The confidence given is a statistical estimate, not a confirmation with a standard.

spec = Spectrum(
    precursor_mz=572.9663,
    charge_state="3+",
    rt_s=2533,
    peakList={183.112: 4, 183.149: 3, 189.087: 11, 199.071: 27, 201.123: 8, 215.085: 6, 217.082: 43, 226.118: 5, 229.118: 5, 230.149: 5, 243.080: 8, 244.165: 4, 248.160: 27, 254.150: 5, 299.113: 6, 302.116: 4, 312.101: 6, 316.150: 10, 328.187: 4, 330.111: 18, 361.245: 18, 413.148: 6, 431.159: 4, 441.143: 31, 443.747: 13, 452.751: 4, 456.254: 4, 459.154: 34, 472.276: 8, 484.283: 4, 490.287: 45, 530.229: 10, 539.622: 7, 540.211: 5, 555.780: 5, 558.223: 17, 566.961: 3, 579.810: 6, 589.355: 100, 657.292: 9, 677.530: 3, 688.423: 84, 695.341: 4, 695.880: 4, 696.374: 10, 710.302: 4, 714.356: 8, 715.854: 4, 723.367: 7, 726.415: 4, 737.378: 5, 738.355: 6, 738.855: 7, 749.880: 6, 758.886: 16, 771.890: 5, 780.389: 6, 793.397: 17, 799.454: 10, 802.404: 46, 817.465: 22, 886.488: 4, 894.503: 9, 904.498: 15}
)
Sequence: ISAATDIIPALEISHK plus a calcium ion in place of two protons (+37.947 Da), site not determined
P(correct): 40%
Competing matches: another sequence or form (60%)
Precursor neutral mass: 1715.877 Da
Peak assignments:
183.112	b2-H2O
201.123	b2
244.165	a3
254.150	b3-H2O
484.283	y4
566.961	precursor-H2O^3
710.302	b7
714.356	y13-H2O^2
723.367	y13^2
726.415	y6
749.880	y14-H2O^2
758.886	y14^2
793.397	y15-H2O^2
802.404	y15^2
894.503	y8

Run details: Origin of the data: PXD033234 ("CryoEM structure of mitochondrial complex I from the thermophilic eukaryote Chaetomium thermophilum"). The sample was prepared from Thermochaetoides thermophila. enzyme=trypsin. Spectra from Orbitrap Fusion Lumos, fragmentation method HCD.